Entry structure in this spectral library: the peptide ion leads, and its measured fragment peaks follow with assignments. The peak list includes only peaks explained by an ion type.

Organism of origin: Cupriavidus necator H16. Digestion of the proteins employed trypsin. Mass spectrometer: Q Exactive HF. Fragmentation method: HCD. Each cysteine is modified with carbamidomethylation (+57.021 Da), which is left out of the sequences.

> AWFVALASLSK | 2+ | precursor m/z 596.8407
84.081 3 imm(K-NH3)
86.097 39 imm(L/I)
120.081 43 imm(F)
129.102 6 y1-H2O
130.086 4 y1-NH3
143.118 7 int(VA-CO)
147.113 9 y1
157.134 3 int(AL-CO)
159.092 8 imm(W)
171.113 7 int(VA)
185.128 4 int(AL)
201.124 4 int(SL)
219.149 16 int(FV-CO)
230.129 49 a2
234.145 10 y2
247.144 7 int(FV)
256.165 3 int(ALA)
258.124 100 b2
306.161 4 int(WF-CO)
318.181 11 int(FVA)
334.155 3 int(WF)
343.198 3 int(ALAS)
347.229 7 y3
405.192 21 b3
431.266 3 int(FVAL)
434.261 18 y4
505.298 16 y5
618.383 18 y6
689.419 51 y7
788.488 33 y8
935.556 56 y9
Probability: 99%

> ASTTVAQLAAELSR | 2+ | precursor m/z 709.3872
131.082 2 a2
143.118 3 int(VA-CO)
159.077 6 b2
171.113 4 int(VA)
173.129 4 int(TV-CO)
175.119 9 y1
183.113 3 int(TV-H2O)
185.092 7 int(TT-H2O)
200.104 2 int(AQ)
201.124 5 int(TV)
203.103 2 int(TT)
242.114 10 b3-H2O
254.114 3 int(AAE-H2O)
254.151 4 int(TVA-H2O)
262.151 6 y2
272.125 4 int(AAE)
272.160 4 int(TVA)
343.162 28 b4-H2O
361.171 5 b4
375.235 8 y3
432.245 5 a5
442.230 13 b5-H2O
460.241 5 b5
504.278 9 y4
513.268 3 b6-H2O
575.315 19 y5
646.353 41 y6
759.437 32 y7
869.489 2 y8-H2O
870.468 4 y8-NH3
887.495 38 y8
941.506 4 y9-NH3
958.533 100 y9
1057.603 22 y10
1158.650 10 y11
Probability: 99%

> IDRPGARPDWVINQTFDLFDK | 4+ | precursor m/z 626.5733
201.123 3 a2
228.134 5 int(IN)
229.118 3 b2
243.109 6 int(NQ)
262.140 15 y2
263.103 5 int(FD)
364.150 4 int(TFD)
376.186 8 int(FDL)
385.219 5 b3
392.697 3 y6^2
409.208 18 y3
489.760 40 b9^2
498.242 2 y8-H2O^2
522.292 17 y4
582.799 44 b10^2
632.334 100 b11^2
637.319 24 y5
688.875 52 b12^2
737.385 3 b13-NH3^2
745.897 39 b13^2
784.388 42 y6
801.415 6 b14-NH3^2
809.926 16 b14^2
851.445 4 b15-H2O^2
851.944 8 b15-NH3^2
860.450 3 b15^2
885.435 27 y7
982.989 3 y16^2
996.470 6 y8-NH3
1013.494 4 y8
1110.513 3 y9-NH3
1127.538 8 y9
Probability: 99%

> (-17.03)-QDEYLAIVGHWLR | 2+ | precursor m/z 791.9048
110.072 6 imm(H)
129.102 6 int(VG-CO)
136.076 100 imm(Y)
157.097 25 int(VG)
157.134 6 int(LA-CO)
175.119 18 y1
185.129 12 int(LA)
185.165 35 int(IV-CO)
213.160 36 int(IV)
249.160 8 int(YL-CO)
277.154 7 int(YL)
284.197 7 int(AIV)
288.204 7 y2
293.113 11 int(EY)
348.193 7 int(YLA)
356.109 32 b3
474.281 14 y3
476.280 12 y8^2
491.178 29 a4
501.162 8 b4-H2O
519.173 86 b4
532.823 9 y9^2
604.263 7 a5
611.342 14 y4
632.256 60 b5
668.363 74 y5
703.293 42 b6
767.431 96 y6
880.516 72 y7
951.552 99 y8
1064.640 26 y9
Probability: 99%